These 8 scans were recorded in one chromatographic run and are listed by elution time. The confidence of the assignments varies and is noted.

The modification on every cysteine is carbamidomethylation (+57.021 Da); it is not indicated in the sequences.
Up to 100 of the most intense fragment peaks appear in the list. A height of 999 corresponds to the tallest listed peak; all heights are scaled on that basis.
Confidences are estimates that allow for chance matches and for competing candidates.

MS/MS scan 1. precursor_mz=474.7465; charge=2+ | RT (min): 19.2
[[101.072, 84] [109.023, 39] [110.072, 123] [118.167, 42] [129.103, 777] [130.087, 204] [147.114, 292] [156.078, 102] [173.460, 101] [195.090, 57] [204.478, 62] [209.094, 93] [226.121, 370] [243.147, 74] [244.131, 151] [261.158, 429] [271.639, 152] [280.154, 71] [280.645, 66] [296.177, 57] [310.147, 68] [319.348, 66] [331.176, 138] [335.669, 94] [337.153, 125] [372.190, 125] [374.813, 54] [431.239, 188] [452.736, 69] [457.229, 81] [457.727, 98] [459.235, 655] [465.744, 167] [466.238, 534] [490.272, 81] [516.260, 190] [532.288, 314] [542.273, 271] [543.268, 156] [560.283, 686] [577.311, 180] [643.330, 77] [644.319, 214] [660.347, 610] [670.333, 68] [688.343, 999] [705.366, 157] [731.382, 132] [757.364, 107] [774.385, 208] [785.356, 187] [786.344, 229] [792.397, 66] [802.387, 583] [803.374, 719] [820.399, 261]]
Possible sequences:
1) RSSQTQNK	0.99
Elemental formula: C36H65N15O15; Share of listed intensity explained: 66%; Backbone bonds with an ion: 6 of 7; Observed mass: 947.478 Da; Residues whose order the peaks leave open: none
Peak annotations:
imm(Q): 101.072
y1-H2O: 129.103
y1-NH3: 130.087
y1: 147.114
y2-H2O: 243.147
y2-NH3: 244.131
y2: 261.158
b5-H2O 2+: 271.639
b5 2+: 280.645
b3: 331.176
b6-H2O 2+: 335.669
y3-NH3: 372.190
a4: 431.239
b4: 459.235
p-H2O 2+: 465.744
p-NH3 2+: 466.238
a5: 532.288
b5-H2O: 542.273
b5: 560.283
a6: 660.347
b6-H2O: 670.333
b6: 688.343
y7-H2O: 774.385
b7-NH3: 785.356
y7: 792.397
b7: 802.387

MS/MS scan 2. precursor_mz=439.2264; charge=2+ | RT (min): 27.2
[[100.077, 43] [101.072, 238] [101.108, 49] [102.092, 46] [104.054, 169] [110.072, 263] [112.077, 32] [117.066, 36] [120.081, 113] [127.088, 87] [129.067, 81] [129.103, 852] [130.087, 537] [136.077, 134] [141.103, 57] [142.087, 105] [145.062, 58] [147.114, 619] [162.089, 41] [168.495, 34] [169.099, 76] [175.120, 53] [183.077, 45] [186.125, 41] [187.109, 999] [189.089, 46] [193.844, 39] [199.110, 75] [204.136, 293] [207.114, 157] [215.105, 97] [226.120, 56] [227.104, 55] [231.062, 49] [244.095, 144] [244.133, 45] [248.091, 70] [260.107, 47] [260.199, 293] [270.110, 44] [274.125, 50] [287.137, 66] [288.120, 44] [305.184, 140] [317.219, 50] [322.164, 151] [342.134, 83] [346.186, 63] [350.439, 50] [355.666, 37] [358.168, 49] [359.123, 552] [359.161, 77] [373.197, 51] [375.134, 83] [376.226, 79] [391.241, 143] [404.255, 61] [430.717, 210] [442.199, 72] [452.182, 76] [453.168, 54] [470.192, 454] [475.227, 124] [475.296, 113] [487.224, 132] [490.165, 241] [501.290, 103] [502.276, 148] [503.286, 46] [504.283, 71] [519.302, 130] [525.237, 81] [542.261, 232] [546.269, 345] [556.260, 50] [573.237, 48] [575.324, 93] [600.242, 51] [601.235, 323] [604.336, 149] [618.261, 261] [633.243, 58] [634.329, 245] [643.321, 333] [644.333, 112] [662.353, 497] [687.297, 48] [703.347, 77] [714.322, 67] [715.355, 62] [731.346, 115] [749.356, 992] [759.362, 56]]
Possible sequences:
1) KDDQMLK	0.99
Elemental formula: C36H64N10O13S; Share of listed intensity explained: 51%; Backbone bonds with an ion: 6 of 6; Observed mass: 876.438 Da; Residues whose order the peaks leave open: none
Peak annotations:
imm(Q): 101.072
a1: 101.108
imm(M): 104.054
y1-H2O: 129.103
y1-NH3: 130.087
y1: 147.114
b2-H2O: 226.120
b2-NH3: 227.104
b2: 244.133
y2: 260.199
b3-NH3: 342.134
DDQ internal: 359.123
b3: 359.161
QML internal: 373.197
DQM internal: 375.134
y3: 391.241
p-NH3 2+: 430.717
b4-NH3: 470.192
b4: 487.224
DDQM internal: 490.165
y4-H2O: 501.290
y4-NH3: 502.276
y4: 519.302
b5-NH3: 601.235
b5: 618.261
y5: 634.329
a6: 703.347
b6-NH3: 714.322
b6: 731.346
y6: 749.356
Looks chimeric with: DVSAQATGK/2 at m/z 438.72, with y2 204.136, b2 215.105, y3 305.184, y5 504.283, y6 575.324, y7 662.353

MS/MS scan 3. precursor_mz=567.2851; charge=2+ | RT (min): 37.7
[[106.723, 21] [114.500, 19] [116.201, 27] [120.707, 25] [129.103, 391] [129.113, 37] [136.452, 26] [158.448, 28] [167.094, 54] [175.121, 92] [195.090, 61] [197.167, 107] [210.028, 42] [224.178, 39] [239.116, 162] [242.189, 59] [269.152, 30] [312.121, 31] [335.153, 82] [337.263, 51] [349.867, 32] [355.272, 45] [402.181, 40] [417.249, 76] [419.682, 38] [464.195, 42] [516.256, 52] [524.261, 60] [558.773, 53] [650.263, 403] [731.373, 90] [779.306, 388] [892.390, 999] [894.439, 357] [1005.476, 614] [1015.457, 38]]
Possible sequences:
1) KLLEGEECR	0.99
Elemental formula: C46H80N14O17S; Share of listed intensity explained: 62%; Backbone bonds with an ion: 7 of 8; Observed mass: 1132.556 Da; Residues whose order the peaks leave open: G5-E6
Peak annotations:
imm(R): 129.113
y1: 175.121
b2-H2O: 224.178
b2: 242.189
y2: 335.153
b3-H2O: 337.263
b3: 355.272
y3: 464.195
p-NH3 2+: 558.773
y5: 650.263
y6: 779.306
y7: 892.390
y8: 1005.476
Looks chimeric with: THYQADIER/2 at m/z 566.77, with b2 239.116, b3 402.181, y3 417.249, y6 731.373, y7 894.439

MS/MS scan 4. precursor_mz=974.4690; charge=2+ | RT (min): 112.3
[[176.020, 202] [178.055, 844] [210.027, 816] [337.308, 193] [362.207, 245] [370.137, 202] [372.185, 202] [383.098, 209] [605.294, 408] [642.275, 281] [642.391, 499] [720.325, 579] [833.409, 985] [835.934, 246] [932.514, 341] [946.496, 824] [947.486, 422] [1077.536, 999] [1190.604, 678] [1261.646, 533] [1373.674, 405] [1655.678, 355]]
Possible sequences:
1) AVENGSEALMILDDQTNK	0.90
Elemental formula: C80H134N22O32S; Share of listed intensity explained: 54%; Backbone bonds with an ion: 8 of 17; Observed mass: 1946.923 Da; Residues whose order the peaks leave open: A1-E7, D14-Q15, T16-K18
Peak annotations:
y3: 362.207
y5: 605.294
y6: 720.325
y7: 833.409
y8: 946.496
y9: 1077.536
y10: 1190.604
y11: 1261.646
y12-NH3: 1373.674

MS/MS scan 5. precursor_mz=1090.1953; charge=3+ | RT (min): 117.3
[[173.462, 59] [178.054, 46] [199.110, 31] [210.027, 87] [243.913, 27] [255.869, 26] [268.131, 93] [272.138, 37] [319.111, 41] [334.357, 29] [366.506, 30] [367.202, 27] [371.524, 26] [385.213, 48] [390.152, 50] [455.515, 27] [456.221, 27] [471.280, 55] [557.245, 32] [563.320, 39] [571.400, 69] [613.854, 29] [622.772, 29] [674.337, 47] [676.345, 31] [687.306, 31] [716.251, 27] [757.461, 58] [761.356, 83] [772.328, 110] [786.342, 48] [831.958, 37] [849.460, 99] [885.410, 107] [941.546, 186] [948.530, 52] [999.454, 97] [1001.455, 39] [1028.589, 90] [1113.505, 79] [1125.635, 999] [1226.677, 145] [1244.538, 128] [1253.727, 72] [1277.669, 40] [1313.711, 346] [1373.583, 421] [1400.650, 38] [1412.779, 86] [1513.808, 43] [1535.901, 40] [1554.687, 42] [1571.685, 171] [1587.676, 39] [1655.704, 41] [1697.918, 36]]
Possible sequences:
1) RDPSSNDINGGMEPTPSTVSTPSPSADLLGLR	0.99
Elemental formula: C135H222N40O52S; Share of listed intensity explained: 73%; Backbone bonds with an ion: 17 of 31; Observed mass: 3267.564 Da; Residues whose order the peaks leave open: R1-D2, P3-S4, S5-D7, P14-T15, P16-T18, P24-S25, A26-D27, L28-R32
Peak annotations:
PT internal: 199.110
b2: 272.138
PSTV internal: 385.213
b4: 456.221
y9 2+: 471.280
y11 2+: 563.320
y5: 571.400
b12 2+: 622.772
y7: 757.461
b7: 772.328
b15 2+: 786.342
y17 2+: 849.460
b8: 885.410
y9: 941.546
b9: 999.454
y10: 1028.589
b11: 1113.505
y11: 1125.635
y12: 1226.677
b12: 1244.538
y13: 1313.711
b13: 1373.583
y14: 1412.779
b15: 1571.685
y17: 1697.918

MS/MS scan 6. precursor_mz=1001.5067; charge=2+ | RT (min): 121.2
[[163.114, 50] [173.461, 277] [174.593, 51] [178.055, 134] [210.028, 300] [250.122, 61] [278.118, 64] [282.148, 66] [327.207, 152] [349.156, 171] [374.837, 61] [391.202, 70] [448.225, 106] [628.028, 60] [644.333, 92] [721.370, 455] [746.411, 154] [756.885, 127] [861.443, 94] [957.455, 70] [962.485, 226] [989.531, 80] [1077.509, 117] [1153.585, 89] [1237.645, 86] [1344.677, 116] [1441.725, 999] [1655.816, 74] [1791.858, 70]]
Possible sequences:
1) VLNYAPGPLDTDMQQLAR	0.90
Elemental formula: C87H140N24O28S; Share of listed intensity explained: 65%; Backbone bonds with an ion: 9 of 17; Observed mass: 2000.999 Da; Residues whose order the peaks leave open: V1-N3, P8-L9, M13-R18
Peak annotations:
NY-CO internal: 250.122
NY internal: 278.118
b3: 327.207
NYA internal: 349.156
LNY internal: 391.202
y11 2+: 644.333
y13 2+: 721.370
y6: 746.411
y14 2+: 756.885
y7: 861.443
y8: 962.485
y9: 1077.509
y12: 1344.677
y13: 1441.725

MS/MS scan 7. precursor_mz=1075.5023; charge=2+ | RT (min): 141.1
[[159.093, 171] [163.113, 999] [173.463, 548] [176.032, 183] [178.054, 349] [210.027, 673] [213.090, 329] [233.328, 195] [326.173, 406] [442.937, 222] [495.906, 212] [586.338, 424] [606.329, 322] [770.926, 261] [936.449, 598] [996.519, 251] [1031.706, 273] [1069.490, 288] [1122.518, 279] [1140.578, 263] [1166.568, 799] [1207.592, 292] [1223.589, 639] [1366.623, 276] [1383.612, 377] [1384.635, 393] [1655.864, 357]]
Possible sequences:
1) ETLFYICGPPPMTDFFSK	0.60
Observed mass: 2148.990 Da
Peak annotations:
b2-H2O: 213.090
b3-H2O: 326.173
y9: 1069.490
y10: 1166.568
y11: 1223.589
y12: 1383.612

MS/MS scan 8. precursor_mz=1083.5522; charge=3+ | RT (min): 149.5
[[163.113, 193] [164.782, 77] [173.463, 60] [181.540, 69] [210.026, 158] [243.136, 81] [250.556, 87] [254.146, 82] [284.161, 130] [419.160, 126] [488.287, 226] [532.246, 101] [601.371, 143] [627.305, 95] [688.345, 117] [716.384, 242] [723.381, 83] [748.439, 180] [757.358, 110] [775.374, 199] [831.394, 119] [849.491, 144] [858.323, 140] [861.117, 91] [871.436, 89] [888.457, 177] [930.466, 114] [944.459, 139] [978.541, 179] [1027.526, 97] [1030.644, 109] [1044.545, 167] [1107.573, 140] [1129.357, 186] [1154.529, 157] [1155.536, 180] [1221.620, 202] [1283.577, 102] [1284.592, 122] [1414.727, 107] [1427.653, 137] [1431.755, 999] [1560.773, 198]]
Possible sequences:
1) TSLLDNMIGVGDM[+15.9949]VLLEPLNEETFINNLK	0.90
Elemental formula: C142H234N34O48S2; Share of listed intensity explained: 58%; Backbone bonds with an ion: 11 of 28; Observed mass: 3247.635 Da; Residues whose order the peaks leave open: T1-M7, G9-V10, G11-E17, P18-L19, N26-K29
Peak annotations:
LE internal: 243.136
b3-H2O: 284.161
VGDM[+15.9949] internal: 419.160
y4: 488.287
y5: 601.371
b6-NH3: 627.305
y12 2+: 716.384
y6: 748.439
b7-H2O: 757.358
b7: 775.374
y7: 849.491
b8-NH3: 871.436
b8: 888.457
y8: 978.541
b10-NH3: 1027.526
b10: 1044.545
y9: 1107.573
y10: 1221.620
y12-NH3: 1414.727
y12: 1431.755

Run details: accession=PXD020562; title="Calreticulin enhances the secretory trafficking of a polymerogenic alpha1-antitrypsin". Sample organism: Homo sapiens. The sample: strain: Huh7.5; material: hepatoma cells; treatment: transfected with eYFP-ATZ; extract: GFP-Trap pull-down of eYFP-ATZ. The protein sample was treated with trypsin for digestion. Peptide fragmentation: HCD.